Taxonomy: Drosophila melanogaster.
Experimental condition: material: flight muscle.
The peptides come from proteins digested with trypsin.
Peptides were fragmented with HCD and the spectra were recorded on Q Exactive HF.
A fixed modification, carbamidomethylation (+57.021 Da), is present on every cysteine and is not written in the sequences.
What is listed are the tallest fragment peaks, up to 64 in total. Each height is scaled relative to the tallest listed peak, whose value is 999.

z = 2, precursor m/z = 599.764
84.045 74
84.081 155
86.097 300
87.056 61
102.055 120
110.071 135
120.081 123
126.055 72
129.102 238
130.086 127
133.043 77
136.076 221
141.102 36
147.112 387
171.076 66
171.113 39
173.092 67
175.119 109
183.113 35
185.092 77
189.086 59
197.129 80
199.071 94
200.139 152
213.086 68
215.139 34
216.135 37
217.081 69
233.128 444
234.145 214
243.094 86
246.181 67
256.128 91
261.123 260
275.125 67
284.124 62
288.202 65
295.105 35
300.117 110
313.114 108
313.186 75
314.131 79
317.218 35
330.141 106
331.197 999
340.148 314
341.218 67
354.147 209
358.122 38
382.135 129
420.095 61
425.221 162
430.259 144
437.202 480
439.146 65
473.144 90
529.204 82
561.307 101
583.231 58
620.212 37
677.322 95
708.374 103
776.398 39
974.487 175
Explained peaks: 84.05: immonium E-H2O; 84.08: immonium K-NH3; 87.06: immonium N; 102.06: a1; 120.08: immonium F; 129.10: y1-H2O; 130.09: y1-NH3; 133.04: immonium C(cam); 147.11: y1; 189.09: a2; 199.07: b2-H2O; 216.14: y2-H2O; 217.08: b2; 234.15: y2; 313.11: b3-H2O; 313.19: y3-H2O; 331.20: y3; 439.15: internal CFM; 473.14: b4-H2O; 561.31: y5; 620.21: b5-H2O; 708.37: y6
Assignment: ESNCFMVPSK
Confidence: 0.99
PTMs: only the fixed ones; Elemental formula: C50H79N13O17S2; Matched intensity: 40%; Backbone bonds with an ion: 6 of 9; Stretches of unproven order: E1-S2, N3-C4, M6-V7